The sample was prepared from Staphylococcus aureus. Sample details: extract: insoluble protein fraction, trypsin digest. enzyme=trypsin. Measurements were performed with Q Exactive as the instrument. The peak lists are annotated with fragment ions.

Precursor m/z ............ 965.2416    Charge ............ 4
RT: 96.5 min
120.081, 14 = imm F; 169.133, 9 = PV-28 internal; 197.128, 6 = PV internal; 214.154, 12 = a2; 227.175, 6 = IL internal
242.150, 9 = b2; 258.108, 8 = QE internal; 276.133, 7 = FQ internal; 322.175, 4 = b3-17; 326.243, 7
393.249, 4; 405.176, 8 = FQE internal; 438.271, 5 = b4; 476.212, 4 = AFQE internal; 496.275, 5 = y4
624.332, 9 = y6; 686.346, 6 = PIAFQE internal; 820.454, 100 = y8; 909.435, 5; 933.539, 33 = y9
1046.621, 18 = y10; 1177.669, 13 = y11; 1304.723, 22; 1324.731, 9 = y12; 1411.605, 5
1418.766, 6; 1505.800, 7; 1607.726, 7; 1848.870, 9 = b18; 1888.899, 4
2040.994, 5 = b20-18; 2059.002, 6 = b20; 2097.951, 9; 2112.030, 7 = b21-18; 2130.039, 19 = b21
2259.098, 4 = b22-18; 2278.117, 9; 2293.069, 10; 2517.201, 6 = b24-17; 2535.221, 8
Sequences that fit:
1. QLPVPMMNIVNGGSHSDAPIAFQEFMILPVGATTFK (prob. 0.90)
Elemental formula: C175H273N43O49S3; Precursor mass error: +0.5 ppm; Cleavages seen: 12 of 35; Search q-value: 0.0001; Observed mass: 3856.937 Da